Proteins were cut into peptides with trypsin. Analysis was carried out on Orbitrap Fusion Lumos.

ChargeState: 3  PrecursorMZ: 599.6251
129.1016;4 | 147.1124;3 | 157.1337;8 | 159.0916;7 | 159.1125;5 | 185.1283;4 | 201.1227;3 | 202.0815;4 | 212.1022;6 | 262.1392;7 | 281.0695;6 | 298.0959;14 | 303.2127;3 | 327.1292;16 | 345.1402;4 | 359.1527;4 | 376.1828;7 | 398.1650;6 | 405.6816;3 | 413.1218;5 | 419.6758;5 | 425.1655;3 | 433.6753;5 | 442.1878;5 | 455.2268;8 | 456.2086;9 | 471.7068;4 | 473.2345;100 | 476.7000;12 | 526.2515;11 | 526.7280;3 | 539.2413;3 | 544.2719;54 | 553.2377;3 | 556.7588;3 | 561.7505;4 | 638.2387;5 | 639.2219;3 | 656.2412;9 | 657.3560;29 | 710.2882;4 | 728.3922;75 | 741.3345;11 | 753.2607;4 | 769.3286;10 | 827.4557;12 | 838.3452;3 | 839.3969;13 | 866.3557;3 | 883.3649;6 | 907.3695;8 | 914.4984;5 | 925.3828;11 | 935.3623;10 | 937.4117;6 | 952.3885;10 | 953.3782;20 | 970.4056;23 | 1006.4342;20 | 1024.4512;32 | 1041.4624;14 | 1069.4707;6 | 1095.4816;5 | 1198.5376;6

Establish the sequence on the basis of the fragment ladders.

With a charge of 3+, the precursor at m/z 599.6251 amounts to 1795.853 Da as a neutral molecule.

y-ion series, C-terminus onward, starting at 19.018 (water plus a proton):
y1 147.1124: +128.0946 = K
y2 262.1392: +115.0268 = D
y3 376.1828: +114.0436 = N
y4 473.2345: +97.0517 = P
y5 544.2719: +71.0374 = A
y6 657.3560: +113.0841 = L/I
y7 728.3922: +71.0362 = A
y8 827.4557: +99.0635 = V
y9 914.4984: +87.0427 = S
Step from the last y ion to MH+: 882.36 = an open gap

Stepping through the b ions from the N-terminus, beginning from a proton (1.007):
b2 298.0959: +297.0886 = a mass that would fit C(+57.02) + H
b3 413.1218: +115.0259 = D
b5 656.2412: +243.1194 = a mass that would fit D + K, or G + W, or R + S
b6 769.3286: +113.0874 = L/I
b7 883.3649: +114.0363 = N
b8 970.4056: +87.0407 = S
b9 1069.4707: +99.0651 = V

Sequence with mass gaps: <gap 297.0886>D<gap 243.1194>LNSVALAPNDK. Each L may be isoleucine.

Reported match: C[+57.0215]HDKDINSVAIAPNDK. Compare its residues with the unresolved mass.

- C[+57.0215]H: calculated 297.090, observed 297.0886
- KD: calculated 243.122, observed 243.1194
Peptide mass: 1795.852 Da (calculated).

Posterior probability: 0.99
Identified fragments: 147.1124 = y1, 262.1392 = y2, 376.1828 = y3, 473.2345 = y4, 544.2719 = y5, 657.3560 = y6, 728.3922 = y7, 827.4557 = y8, 914.4984 = y9, 298.0959 = b2, 413.1218 = b3, 656.2412 = b5, 769.3286 = b6, 883.3649 = b7, 442.1878 = b7²⁺, 970.4056 = b8, 1069.4707 = b9, 129.1016 = y1-H2O, 359.1527 = y3-NH3, 455.2268 = y4-H2O, 456.2086 = y4-NH3, 638.2387 = b5-H2O, 639.2219 = b5-NH3, 433.6753 = b7-NH3²⁺, 952.3885 = b8-H2O, 953.3782 = b8-NH3, 476.7000 = b8-H2O²⁺, 526.7280 = b9-NH3²⁺, 561.7505 = b10-H2O²⁺, 741.3345 = a6, 157.1337 = AI-CO internal, 185.1283 = AI internal, 202.0815 = NS internal, 212.1022 = PN internal, 327.1292 = PND internal, 398.1650 = APND internal